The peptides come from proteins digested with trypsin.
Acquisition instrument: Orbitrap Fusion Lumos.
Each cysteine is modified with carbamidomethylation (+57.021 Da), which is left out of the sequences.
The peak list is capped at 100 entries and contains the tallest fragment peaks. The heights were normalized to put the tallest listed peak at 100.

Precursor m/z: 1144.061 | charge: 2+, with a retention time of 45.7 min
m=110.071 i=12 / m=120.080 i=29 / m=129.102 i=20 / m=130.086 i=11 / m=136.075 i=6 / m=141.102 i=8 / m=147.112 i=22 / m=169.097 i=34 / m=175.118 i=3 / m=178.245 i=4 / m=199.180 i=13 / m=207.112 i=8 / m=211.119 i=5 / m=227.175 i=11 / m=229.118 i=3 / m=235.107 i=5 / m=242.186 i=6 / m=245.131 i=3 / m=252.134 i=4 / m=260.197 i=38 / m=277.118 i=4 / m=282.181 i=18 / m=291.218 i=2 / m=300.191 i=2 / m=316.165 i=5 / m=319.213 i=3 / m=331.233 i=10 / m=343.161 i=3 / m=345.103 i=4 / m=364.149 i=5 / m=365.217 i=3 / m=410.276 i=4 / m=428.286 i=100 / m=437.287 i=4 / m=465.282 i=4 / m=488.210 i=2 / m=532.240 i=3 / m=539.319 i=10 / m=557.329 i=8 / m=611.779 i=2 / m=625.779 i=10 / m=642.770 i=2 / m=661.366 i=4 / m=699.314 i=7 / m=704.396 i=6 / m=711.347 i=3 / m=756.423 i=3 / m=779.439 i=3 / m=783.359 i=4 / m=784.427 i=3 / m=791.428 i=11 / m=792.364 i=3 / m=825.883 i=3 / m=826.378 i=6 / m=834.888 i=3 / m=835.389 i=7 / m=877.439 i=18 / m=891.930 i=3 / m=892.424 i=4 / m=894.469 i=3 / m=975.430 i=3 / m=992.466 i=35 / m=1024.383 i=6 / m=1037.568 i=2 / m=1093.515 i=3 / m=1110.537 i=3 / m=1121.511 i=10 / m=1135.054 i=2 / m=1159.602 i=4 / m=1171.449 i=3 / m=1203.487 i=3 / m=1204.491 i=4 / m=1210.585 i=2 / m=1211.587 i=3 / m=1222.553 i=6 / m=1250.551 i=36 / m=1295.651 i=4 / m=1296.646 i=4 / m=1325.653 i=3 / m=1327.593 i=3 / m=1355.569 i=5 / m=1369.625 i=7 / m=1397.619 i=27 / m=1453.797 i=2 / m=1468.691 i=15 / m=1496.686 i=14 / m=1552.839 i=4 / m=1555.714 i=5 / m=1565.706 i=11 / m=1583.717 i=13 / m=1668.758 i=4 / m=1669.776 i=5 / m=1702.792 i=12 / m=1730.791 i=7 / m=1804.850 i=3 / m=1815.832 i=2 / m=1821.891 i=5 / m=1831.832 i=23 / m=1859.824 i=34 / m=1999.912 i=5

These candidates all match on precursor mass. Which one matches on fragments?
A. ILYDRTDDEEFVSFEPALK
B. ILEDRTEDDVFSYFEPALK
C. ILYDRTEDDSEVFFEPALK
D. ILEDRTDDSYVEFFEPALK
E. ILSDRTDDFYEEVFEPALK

Option A, ILYDRTDDEEFVSFEPALK.

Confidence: 99%
Peak annotations: {"120.080": "imm F", "129.102": "y(1)-18", "130.086": "y(1)-17", "136.075": "imm Y", "141.102": "int(PA-28)", "147.112": "y(1)", "169.097": "int(PA)", "199.180": "a(2)", "207.112": "int(SF-28)", "227.175": "b(2)", "235.107": "int(SF)", "242.186": "y(2)-18", "260.197": "y(2)", "277.118": "int(EF)", "282.181": "int(PAL)", "331.233": "y(3)", "364.149": "int(SFE)", "410.276": "y(4)-18", "428.286": "y(4)", "488.210": "int(DRTD)", "539.319": "y(5)-18", "557.329": "y(5)", "625.779": "b(10)^2+", "661.366": "b(5)", "699.314": "b(11)^2+", "704.396": "y(6)", "783.359": "b(13)-18^2+", "791.428": "y(7)", "792.364": "b(13)^2+", "877.439": "b(7)", "891.930": "y(15)^2+", "992.466": "b(8)", "1037.568": "y(9)", "1093.515": "a(9)", "1121.511": "b(9)", "1135.054": "p-18^2+", "1222.553": "a(10)", "1250.551": "b(10)", "1295.651": "y(11)", "1296.646": "y(11) iso1", "1369.625": "a(11)", "1397.619": "b(11)", "1468.691": "a(12)", "1496.686": "b(12)", "1565.706": "b(13)-18", "1583.717": "b(13)", "1702.792": "a(14)", "1730.791": "b(14)", "1831.832": "a(15)", "1859.824": "b(15)"}